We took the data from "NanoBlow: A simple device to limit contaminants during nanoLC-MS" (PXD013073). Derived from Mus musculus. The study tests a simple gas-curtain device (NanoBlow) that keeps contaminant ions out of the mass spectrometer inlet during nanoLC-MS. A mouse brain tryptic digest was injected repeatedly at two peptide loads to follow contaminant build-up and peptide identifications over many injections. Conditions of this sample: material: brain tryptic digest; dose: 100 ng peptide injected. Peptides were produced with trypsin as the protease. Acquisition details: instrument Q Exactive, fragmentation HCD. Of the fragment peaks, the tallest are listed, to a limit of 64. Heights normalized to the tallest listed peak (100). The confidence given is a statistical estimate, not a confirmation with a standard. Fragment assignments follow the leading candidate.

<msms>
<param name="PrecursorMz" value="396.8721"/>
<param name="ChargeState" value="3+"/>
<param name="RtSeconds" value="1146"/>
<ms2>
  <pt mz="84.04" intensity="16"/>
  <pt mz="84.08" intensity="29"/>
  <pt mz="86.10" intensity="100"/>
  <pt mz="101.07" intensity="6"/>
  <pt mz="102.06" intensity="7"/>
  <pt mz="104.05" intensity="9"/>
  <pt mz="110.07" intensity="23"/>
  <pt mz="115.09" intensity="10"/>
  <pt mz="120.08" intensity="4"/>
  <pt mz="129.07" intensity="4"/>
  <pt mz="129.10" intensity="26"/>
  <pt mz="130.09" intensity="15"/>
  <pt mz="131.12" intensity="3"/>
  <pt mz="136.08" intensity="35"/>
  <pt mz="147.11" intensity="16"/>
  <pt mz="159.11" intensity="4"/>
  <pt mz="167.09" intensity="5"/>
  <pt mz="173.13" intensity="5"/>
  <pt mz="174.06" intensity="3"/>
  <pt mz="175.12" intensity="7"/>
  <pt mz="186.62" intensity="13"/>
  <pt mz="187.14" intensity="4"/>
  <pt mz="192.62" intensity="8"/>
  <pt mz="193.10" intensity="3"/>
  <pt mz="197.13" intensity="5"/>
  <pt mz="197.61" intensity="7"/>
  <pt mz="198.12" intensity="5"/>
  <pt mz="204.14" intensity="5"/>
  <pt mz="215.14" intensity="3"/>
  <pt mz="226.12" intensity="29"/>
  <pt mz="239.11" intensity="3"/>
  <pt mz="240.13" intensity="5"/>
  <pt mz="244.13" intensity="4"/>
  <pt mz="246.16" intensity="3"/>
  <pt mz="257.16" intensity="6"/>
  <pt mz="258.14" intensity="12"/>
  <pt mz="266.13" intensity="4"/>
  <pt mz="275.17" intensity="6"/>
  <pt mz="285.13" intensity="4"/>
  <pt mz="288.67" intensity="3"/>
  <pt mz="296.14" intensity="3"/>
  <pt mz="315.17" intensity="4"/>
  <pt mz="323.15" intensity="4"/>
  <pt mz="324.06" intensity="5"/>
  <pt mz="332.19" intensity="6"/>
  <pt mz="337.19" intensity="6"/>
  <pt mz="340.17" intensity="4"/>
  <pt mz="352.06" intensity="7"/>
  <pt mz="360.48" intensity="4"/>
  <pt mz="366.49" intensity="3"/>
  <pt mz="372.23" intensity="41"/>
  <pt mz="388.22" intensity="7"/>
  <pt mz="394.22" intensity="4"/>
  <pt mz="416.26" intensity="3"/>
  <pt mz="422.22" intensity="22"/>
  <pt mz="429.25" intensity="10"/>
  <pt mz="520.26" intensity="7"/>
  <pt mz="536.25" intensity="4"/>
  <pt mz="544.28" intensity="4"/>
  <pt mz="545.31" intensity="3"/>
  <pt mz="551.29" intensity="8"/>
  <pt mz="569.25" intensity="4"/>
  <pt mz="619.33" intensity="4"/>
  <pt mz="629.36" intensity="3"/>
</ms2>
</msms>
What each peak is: 84.04 -> imm(Q-NH3), 84.08 -> imm(K-NH3), 101.07 -> imm(Q), 129.10 -> y1-H2O, 130.09 -> y1-NH3, 147.11 -> y1, 257.16 -> y2-H2O, 258.14 -> y2-NH3, 275.17 -> y2, 315.17 -> y3-NH3, 332.19 -> y3, 544.28 -> y10++
Sequences that fit:
* TTRPTDGQGQK (prob. 85%)
PTMs: none | Error: +4.2 ppm | Explained intensity: 23% | Observed mass: 1187.594 Da